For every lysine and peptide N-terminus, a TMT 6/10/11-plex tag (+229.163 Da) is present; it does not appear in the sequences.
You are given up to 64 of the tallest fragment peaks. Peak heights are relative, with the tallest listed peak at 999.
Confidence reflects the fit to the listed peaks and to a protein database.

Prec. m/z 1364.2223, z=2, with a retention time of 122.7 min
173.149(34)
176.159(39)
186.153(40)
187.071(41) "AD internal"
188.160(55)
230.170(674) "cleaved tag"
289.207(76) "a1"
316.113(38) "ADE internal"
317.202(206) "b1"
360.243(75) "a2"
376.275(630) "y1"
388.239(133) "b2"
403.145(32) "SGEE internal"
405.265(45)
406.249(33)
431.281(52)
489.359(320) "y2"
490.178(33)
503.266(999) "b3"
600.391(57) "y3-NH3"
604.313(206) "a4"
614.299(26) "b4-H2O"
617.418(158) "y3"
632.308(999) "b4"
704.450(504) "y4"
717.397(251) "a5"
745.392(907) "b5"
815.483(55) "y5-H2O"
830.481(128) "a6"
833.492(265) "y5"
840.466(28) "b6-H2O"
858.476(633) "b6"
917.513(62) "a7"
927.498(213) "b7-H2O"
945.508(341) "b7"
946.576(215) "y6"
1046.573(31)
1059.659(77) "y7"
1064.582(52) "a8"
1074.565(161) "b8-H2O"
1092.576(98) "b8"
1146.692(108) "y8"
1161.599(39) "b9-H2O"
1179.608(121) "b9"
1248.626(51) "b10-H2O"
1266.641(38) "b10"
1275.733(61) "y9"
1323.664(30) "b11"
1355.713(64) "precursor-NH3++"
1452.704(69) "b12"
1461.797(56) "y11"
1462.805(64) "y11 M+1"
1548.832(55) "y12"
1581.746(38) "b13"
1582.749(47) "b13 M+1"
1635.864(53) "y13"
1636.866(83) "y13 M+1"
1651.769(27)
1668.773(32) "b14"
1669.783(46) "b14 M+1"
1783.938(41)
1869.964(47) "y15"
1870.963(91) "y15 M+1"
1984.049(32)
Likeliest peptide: SADELLSFSSGEESLLESQIK (confidence 0.99)
Chemical formula: C113[13C]8H197N25[15N]2O43
Bond coverage: 20 of 20
Protein match: T-complex protein 1 subunit theta (CCT8, Q7K3J0)
Location: 261-281
Precursor neutral mass: 2726.430 Da

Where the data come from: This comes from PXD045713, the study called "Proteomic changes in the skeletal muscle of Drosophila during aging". This sample is of Drosophila melanogaster origin. Conditions of this sample: run type: fraction series; strain: w1118; material: thorax (skeletal muscle), male; mixed conditions: age 1 week and 8 weeks; fraction: 12. The proteins underwent trypsin digestion. Acquired on Orbitrap Fusion with HCD.